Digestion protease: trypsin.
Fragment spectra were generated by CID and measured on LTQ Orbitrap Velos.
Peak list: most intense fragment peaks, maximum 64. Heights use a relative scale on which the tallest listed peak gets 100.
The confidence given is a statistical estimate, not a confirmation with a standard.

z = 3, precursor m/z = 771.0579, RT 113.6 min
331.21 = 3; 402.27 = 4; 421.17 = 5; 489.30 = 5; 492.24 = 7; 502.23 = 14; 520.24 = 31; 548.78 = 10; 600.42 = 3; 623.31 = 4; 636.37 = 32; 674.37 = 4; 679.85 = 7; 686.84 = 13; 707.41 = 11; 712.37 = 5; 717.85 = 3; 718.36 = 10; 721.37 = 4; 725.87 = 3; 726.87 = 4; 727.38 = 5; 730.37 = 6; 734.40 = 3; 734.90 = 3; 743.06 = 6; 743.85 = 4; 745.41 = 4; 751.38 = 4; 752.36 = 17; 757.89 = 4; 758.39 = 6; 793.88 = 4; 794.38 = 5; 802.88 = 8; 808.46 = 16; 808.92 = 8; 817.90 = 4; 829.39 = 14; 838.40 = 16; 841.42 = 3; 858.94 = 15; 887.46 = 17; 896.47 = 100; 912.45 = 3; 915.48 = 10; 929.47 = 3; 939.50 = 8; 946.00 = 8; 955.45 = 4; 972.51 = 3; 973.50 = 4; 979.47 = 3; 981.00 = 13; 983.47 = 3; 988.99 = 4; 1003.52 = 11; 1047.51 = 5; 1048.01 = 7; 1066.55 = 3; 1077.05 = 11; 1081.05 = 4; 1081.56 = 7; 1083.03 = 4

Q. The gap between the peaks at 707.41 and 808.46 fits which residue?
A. A residue mass of 101.05, that of threonine (T), matches the observed gap of 101.05.

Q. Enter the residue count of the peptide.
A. Peptide length = 21 residues.

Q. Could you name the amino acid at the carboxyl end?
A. Lysine, i.e. K.

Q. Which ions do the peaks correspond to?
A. 402.27 [y4], 421.17 [b4], 489.30 [y5], 492.24 [a5], 502.23 [b5-H2O], 520.24 [b5], 636.37 [y6], 686.84 [b12^2], 707.41 [y7], 718.36 [y13-NH3^2], 726.87 [y13^2], 727.38 [y13^2 M+1], 752.36 [b13^2], 793.88 [b14-H2O^2], 794.38 [b14-H2O^2 M+1], 802.88 [b14^2], 808.46 [y8], 829.39 [b15-H2O^2], 838.40 [b15^2], 887.46 [y16-H2O^2], 896.47 [y16^2], 939.50 [y9], 946.00 [y17^2], 955.45 [b17^2], 1003.52 [y18^2], 1047.51 [b19^2], 1048.01 [b19^2 M+1], 1077.05 [y19^2], 1083.03 [b20^2]

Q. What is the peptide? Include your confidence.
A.
1. ASFDVPQ(deam)IREN(deam)LMTAFSAIAK (90%)

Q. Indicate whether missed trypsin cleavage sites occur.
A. After R9; 1 in total.

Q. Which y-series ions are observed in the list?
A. y4, y5, y6, y7, y8, y9, y13, y16, y17, y18 and y19.

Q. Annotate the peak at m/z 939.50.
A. m/z 939.50 corresponds to y9, i.e. the last 9 residues (MTAFSAIAK), charge 1+.